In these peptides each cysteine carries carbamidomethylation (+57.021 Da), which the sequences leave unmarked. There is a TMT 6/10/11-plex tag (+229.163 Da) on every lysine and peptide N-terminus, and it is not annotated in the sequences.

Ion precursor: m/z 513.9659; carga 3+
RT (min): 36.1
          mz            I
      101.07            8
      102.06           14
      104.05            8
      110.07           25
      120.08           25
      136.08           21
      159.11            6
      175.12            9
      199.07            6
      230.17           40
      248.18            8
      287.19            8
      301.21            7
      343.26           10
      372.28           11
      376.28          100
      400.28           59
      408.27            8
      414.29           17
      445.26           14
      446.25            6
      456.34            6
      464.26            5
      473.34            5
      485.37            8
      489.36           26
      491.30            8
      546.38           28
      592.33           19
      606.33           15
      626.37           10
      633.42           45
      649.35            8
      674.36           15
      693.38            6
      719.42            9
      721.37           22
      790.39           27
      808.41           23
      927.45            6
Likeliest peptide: GGTFESVSGIK (confident, 99%)
Molecular formula: C63[13C]8H116N14[15N]2O21
Mass error: +3.2 ppm
Source protein: G-protein coupled receptor-associated sorting protein 1 (Gprasp1, Q920R4)
Location: 825-835
Taxon: Rattus norvegicus
Measured neutral mass: 1538.876 Da
Annotation: y1+ at 376.28 | y2+ at 489.36 | y3+ at 546.38 | y4+ at 633.42 | b1+ at 287.19 | b3+ at 445.26 | b4+ at 592.33 | b5+ at 721.37 | b6+ at 808.41 | b6-H2O+ at 790.39 | a5+ at 693.38 | immonium E at 102.06 | immonium F at 120.08 | whole tag at 230.17

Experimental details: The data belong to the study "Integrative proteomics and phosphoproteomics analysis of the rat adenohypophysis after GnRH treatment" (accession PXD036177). Species sampled: Rattus norvegicus. Adenohypophysis lysed in 8 M urea, reduced, alkylated, trypsin digested, TMT labelled, high-pH reverse-phase fractionated, IMAC phosphopeptide enrichment; EASY-nLC 1200 nanoLC coupled to Q Exactive HF-X, DDA, MaxQuant. Conditions of this sample: material: adenohypophysis; multiplexed conditions: negative control and GnRH (gonadorelin) treated. Enzyme: trypsin. The experiment used HCD for fragmentation.